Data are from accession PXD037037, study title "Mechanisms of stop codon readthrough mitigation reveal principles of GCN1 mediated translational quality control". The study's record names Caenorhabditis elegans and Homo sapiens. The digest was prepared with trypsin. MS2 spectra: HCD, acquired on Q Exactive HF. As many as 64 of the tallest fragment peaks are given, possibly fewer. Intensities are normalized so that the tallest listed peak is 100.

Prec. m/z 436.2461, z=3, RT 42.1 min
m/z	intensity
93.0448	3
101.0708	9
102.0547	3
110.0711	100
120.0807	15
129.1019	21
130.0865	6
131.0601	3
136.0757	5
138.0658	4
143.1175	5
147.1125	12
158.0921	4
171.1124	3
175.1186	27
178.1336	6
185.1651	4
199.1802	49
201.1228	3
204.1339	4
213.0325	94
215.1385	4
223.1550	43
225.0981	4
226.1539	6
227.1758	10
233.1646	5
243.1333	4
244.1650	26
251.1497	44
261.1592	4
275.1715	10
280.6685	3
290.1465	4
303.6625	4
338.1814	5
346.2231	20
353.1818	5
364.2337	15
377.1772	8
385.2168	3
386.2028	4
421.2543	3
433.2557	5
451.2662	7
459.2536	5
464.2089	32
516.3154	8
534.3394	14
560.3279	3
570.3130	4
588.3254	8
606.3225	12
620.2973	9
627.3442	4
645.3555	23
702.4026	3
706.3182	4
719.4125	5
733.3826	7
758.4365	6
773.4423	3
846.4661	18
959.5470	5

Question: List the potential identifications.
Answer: HIISHLFSQPK, high

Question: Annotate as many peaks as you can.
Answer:
  101.0708 immonium Q
  110.0711 immonium H
  120.0807 immonium F
  129.1019 y1-H2O
  130.0865 y1-NH3
  147.1125 y1
  199.1802 int II-CO
  201.1228 int IS
  223.1550 a2
  225.0981 int SH
  226.1539 y2-H2O
  227.1758 int II
  233.1646 int LF-CO
  244.1650 y2
  251.1497 b2
  261.1592 int LF
  303.6625 y5++
  338.1814 int ISH
  346.2231 b3-H2O
  364.2337 b3
  433.2557 b4-H2O
  451.2662 b4
  459.2536 y4
  560.3279 a5
  570.3130 b5-H2O
  588.3254 b5
  606.3225 y5
  719.4125 y6

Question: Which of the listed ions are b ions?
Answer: b2, b3, b4 and b5.

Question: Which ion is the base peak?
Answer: The identity of the m/z 110.0711 peak is immonium H: the immonium ion of histidine.

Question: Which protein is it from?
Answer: Nuclear pore complex protein Nup160 (NUP160, Q12769, Homo sapiens), residues 834 to 844.